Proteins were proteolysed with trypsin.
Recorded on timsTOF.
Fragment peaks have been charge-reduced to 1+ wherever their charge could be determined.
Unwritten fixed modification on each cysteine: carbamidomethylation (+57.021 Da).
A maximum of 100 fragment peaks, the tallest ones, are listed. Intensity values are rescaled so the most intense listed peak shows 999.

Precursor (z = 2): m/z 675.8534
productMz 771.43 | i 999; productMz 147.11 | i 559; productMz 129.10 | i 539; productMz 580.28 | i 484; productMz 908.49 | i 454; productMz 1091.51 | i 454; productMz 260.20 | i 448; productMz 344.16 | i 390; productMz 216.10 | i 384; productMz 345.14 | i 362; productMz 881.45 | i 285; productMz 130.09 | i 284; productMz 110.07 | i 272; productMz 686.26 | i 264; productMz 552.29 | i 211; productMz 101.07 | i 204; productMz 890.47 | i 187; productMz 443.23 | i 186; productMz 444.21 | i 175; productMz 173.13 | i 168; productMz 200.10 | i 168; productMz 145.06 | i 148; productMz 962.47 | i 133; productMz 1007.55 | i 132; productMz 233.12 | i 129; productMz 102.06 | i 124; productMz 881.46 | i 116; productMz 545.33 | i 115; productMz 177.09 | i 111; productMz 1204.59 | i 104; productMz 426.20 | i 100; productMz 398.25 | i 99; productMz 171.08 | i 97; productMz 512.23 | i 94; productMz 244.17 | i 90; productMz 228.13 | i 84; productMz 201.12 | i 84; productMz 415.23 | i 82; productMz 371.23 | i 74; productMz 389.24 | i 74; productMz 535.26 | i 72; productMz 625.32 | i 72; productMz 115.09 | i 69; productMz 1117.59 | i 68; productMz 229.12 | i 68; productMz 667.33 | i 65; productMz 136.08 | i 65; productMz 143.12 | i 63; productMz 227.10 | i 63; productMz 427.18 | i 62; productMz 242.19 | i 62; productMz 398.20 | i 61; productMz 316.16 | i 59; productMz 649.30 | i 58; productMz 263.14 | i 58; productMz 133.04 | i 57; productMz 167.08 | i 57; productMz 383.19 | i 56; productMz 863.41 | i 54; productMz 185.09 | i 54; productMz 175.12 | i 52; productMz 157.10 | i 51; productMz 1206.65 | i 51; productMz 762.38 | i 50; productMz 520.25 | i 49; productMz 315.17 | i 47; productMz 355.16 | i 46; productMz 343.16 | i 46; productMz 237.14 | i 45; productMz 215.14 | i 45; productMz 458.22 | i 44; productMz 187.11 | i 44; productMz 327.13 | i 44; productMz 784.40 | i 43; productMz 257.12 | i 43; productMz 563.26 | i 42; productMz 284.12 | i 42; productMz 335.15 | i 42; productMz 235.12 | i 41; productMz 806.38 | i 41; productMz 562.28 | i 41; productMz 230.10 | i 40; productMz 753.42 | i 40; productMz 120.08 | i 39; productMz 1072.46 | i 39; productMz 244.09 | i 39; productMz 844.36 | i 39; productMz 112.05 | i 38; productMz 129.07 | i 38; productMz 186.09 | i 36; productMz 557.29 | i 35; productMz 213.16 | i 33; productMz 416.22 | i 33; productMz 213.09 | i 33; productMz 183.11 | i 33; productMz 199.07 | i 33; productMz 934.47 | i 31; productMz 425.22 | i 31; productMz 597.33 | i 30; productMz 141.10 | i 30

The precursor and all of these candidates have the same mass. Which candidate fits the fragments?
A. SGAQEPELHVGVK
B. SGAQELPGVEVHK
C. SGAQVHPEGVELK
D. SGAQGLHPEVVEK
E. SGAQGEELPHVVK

C: SGAQVHPEGVELK.

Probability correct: 0.99
Marked peaks: 101.07 [immonium Q], 102.06 [immonium E], 110.07 [immonium H], 129.07 [int(GA)], 129.10 [y1-H2O], 130.09 [y1-NH3], 145.06 [b2], 147.11 [y1], 157.10 [int(GV)], 200.10 [int(AQ)], 201.12 [int(VE-CO)], 216.10 [b3], 227.10 [int(PE)], 228.13 [int(QV)], 229.12 [int(VE)], 235.12 [int(HP)], 237.14 [int(VH)], 242.19 [y2-H2O], 257.12 [int(GAQ)], 260.20 [y2], 284.12 [int(PEG)], 316.16 [a4], 327.13 [b4-NH3], 344.16 [b4], 371.23 [y3-H2O], 383.19 [int(PEGV)], 389.24 [y3], 415.23 [a5], 425.22 [b5-H2O], 426.20 [b5-NH3], 443.23 [b5], 512.23 [int(PEGVE)], 545.33 [y5], 552.29 [a6], 562.28 [b6-H2O], 563.26 [b6-NH3], 580.28 [b6], 625.32 [int(PEGVEL)], 753.42 [y7-H2O], 771.43 [y7], 806.38 [b8], 863.41 [b9], 890.47 [y8-H2O], 908.49 [y8], 934.47 [a10], 962.47 [b10], 1007.55 [y9], 1091.51 [b11], 1117.59 [y10-H2O], 1204.59 [b12], 1206.65 [y11]